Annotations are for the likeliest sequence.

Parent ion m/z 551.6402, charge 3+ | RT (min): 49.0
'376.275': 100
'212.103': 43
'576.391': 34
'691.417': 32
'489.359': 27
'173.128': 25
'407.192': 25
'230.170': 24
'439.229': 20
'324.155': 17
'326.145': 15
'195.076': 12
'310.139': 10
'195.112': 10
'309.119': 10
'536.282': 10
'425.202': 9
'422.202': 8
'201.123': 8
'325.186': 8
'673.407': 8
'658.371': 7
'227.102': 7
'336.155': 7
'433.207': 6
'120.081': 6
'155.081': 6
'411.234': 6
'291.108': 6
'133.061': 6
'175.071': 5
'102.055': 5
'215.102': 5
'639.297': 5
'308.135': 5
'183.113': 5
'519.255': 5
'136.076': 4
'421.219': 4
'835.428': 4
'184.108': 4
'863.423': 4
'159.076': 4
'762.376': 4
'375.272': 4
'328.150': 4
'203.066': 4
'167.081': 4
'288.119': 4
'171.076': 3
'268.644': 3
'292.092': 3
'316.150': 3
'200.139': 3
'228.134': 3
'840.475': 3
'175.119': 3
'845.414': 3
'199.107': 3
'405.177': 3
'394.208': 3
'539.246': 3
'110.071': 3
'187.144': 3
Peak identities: 376.275: y1 +K(tmt); 489.359: y2 +L; 576.391: y3 +S; 691.417: y4 +D; 212.103: b2 +NP; 326.145: b3 +N; 439.229: b4 +L; 536.282: b5 +P; 762.376: b7 +PE; 863.423: b8 +T; 673.407: y4-H2O; 195.076: b2-NH3; 308.135: b3-H2O; 309.119: b3-NH3; 421.219: b4-H2O; 422.202: b4-NH3; 519.255: b5-NH3; 845.414: b8-H2O; 184.108: a2; 411.234: a4; 835.428: a8; 173.128: TV-CO internal; 175.071: DS-CO internal; 183.113: TV-H2O internal; 195.112: PP internal; 199.107: PE-CO internal; 200.139: NL-CO internal; 201.123: TV internal; 203.066: DS internal; 215.102: VD internal; 227.102: PE internal; 228.134: NL internal; 310.139: PET-H2O internal; 316.150: TVD internal; 324.155: PPE internal; 325.186: PNL internal; 328.150: PET internal; 425.202: PPET internal; 639.297: PPETVD internal; 102.055: imm(E); 230.170: cleaved tag
Assignment: NPNLPPETVDSLK(tmt) (99%)
Chemical formula: C70[13C]4H122N17[15N]O24 | Precursor error: +0.2 ppm | Intensity explained: 81% | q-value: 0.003 | Source protein: Apolipoprotein D (APOD, P05090) | Precursor neutral mass: 1651.899 Da

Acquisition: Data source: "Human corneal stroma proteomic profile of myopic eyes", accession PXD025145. Sample organism: Homo sapiens. Sample details: run type: fraction series; material: corneal stroma tissue (surgical lenticule); clinical group: myopia; tmt channels: low myopia (3 pools) and high myopia (3 pools); fraction: fraction 2. For digestion, trypsin was used. MS2 spectra: HCD, acquired on Q Exactive.